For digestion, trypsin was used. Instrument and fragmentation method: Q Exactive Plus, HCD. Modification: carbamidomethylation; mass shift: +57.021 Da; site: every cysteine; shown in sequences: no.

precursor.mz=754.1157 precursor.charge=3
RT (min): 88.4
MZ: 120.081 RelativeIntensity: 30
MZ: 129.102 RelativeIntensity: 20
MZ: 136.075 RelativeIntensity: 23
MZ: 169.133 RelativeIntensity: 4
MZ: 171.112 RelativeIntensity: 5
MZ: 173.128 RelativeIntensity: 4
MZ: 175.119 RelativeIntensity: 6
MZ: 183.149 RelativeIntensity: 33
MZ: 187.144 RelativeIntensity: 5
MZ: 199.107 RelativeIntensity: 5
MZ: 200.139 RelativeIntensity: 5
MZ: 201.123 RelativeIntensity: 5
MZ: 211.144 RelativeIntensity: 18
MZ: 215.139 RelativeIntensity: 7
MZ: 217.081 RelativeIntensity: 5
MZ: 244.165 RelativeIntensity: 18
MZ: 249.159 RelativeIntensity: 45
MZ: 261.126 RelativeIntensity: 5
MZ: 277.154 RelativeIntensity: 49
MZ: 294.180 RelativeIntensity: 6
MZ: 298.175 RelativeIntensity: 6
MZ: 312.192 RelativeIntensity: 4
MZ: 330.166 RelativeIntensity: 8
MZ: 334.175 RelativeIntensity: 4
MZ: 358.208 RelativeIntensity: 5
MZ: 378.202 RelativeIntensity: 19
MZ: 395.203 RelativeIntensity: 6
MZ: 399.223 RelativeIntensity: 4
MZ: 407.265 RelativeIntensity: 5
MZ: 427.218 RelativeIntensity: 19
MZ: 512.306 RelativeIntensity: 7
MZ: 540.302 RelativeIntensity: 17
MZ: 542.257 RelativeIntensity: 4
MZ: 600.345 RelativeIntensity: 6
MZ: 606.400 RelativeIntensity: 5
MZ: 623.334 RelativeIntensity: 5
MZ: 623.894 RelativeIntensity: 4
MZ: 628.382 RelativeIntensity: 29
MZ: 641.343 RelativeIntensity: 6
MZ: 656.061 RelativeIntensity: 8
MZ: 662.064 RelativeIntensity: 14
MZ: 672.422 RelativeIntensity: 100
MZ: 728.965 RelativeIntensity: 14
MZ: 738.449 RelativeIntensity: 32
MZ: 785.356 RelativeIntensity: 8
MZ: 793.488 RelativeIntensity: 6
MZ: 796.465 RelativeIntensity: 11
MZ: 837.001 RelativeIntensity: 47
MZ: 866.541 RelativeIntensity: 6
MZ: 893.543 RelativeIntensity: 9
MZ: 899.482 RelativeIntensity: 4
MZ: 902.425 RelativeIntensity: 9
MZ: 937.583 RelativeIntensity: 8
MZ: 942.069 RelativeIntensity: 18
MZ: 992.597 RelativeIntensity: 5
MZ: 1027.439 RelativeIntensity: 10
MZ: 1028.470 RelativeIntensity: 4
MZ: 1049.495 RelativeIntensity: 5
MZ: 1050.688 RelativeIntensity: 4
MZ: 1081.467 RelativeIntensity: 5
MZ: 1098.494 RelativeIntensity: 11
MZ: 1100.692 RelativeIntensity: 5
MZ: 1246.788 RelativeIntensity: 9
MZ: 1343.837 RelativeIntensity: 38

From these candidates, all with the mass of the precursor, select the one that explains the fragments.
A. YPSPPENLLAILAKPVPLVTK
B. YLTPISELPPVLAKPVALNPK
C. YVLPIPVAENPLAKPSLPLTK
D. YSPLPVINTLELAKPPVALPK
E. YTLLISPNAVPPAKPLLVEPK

B. Series b and y, matched ions: 3 for A, 17 for B, 0 for C, 1 for D and 3 for E.

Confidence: secure, 99%
Matched peaks: y1-H2O = 129.102 | Y immonium = 136.075 | internal VA = 171.112 | internal IS-CO = 173.128 | internal PI-CO = 183.149 | internal LT-CO = 187.144 | internal TP = 199.107 | internal AK = 200.139 | internal IS = 201.123 | internal PI = 211.144 | internal LT = 215.139 | internal SE = 217.081 | y2 = 244.165 | a2 = 249.159 | b2 = 277.154 | internal PPV = 294.180 | internal PIS = 298.175 | internal LTP = 312.192 | internal ISE = 330.166 | y3 = 358.208 | b3 = 378.202 | internal TPIS = 399.223 | internal LPPV = 407.265 | internal PISE = 427.218 | internal PISEL = 540.302 | internal PPVLAK = 606.400 | y12 2+ = 623.894 | y18 3+ = 628.382 | y19 3+ = 662.064 | y13 2+ = 672.422 | y14 2+ = 728.965 | y7 = 738.449 | y15 2+ = 793.488 | y16 2+ = 837.001 | y8 = 866.541 | y17 2+ = 893.543 | b8-H2O = 899.482 | y9 = 937.583 | y18 2+ = 942.069 | y19 2+ = 992.597 | y12 = 1246.788 | y13 = 1343.837